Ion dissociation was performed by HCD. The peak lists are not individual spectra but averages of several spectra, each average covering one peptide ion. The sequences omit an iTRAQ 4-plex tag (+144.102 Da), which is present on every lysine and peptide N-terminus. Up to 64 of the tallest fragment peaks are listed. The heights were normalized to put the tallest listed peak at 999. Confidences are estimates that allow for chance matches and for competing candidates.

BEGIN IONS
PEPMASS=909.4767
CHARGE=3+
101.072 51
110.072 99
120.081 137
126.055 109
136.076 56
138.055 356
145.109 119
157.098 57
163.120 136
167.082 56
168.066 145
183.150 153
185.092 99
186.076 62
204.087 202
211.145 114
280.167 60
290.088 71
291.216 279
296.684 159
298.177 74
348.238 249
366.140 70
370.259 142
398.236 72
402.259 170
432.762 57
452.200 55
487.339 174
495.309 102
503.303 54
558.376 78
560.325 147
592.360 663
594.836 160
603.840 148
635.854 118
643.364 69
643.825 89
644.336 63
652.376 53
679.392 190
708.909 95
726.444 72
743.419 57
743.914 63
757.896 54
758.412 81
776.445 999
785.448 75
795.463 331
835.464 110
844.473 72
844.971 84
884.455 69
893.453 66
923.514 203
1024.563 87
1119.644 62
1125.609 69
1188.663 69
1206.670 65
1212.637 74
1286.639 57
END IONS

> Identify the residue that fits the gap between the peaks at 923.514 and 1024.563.
Observed difference: 101.049. Matching residue: threonine (T). Residue mass: 101.048.

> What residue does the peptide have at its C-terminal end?
Residue: lysine (K).

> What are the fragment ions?
y1 +K at 291.216; y2 +G at 348.238; y3 +F at 495.309; y4 +P at 592.360; y4^2 at 296.684; y5 +S at 679.392; y6 +P at 776.445; y7 +F at 923.514; y8 +T at 1024.563; y9 +T at 1125.609; y10 +S at 1212.637; b2 +TR at 402.259; b6 at 726.444; b13^2 at 757.896; b7-H3PO4 at 795.463; b7-H3PO4^2 at 398.236; b9-H3PO4^2 at 503.303; b10-H3PO4 at 1119.644; b10-H3PO4^2 at 560.325; b11-H3PO4 at 1206.670; b11-H2O at 1286.639; b11-H3PO4^2 at 603.840; b11-H2O^2 at 643.825; b13-H3PO4^2 at 708.909; int. SP-CO at 157.098; int. SP-H2O at 167.082; int. PL-CO at 183.150; int. SP at 185.092; int. PL at 211.145; int. SPL-H2O at 280.167; int. SPL at 298.177; imm F at 120.081; cleaved tag at 145.109; b11-H2O^2+i at 644.336

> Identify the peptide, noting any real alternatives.
* TRPGAVS[Phospho]PLNSPLSTTFPSPFGK [99%]

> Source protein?
Triple functional domain protein (Trio, Q0KL02), residues 2452 to 2474.

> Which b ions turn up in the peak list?
b2, b6 and b13.

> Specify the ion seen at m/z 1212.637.
Assignment for m/z 1212.637: y10, i.e. the last 10 residues (STTFPSPFGK), charge 1+.

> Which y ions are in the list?
y1, y2, y3, y4, y5, y6, y7, y8, y9 and y10.